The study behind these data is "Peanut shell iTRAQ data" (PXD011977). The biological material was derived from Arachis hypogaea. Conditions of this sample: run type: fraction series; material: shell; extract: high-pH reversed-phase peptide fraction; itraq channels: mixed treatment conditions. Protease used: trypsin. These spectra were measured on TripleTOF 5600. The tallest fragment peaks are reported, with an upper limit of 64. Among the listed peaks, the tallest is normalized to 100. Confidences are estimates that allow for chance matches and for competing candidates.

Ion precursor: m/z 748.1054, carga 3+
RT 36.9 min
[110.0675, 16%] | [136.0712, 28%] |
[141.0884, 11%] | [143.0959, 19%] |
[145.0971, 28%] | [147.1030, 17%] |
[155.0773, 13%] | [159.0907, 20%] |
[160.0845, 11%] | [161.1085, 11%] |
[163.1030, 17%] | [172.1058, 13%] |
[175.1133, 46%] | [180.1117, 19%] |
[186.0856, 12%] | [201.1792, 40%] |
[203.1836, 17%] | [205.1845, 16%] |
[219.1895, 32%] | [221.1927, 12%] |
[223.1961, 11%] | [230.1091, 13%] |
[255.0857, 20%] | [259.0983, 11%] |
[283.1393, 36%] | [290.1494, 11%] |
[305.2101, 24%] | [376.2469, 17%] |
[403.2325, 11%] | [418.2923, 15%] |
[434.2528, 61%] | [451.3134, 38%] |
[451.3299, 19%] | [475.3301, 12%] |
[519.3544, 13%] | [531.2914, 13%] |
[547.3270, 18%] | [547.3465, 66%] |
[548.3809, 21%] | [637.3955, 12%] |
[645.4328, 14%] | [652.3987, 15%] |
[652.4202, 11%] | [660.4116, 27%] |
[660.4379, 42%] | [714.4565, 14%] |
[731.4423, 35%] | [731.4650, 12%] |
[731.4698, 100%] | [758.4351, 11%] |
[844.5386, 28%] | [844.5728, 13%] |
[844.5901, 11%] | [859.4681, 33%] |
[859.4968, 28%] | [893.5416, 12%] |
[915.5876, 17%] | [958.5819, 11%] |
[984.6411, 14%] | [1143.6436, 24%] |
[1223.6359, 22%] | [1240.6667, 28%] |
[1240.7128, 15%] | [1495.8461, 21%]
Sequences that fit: {"[iTRAQ8plex]-ELLAIASPGQVTQVQLDR": 0.99}
Molecular formula: C91[13C]7H168N27[15N]O31
Explained intensity: 27%
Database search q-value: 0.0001
Fragment ions: 547.3465 b2 | 434.2528 b1 | 283.1393 int. PGQ | 859.4681 y7 | 1240.6667 y11 | 844.5386 b5 | 660.4116 b3 | 1223.6359 y11-NH3 | 915.5876 b6 | 531.2914 y4 | 519.3544 a2 | 731.4650 b4 | 403.2325 y3 | 290.1494 y2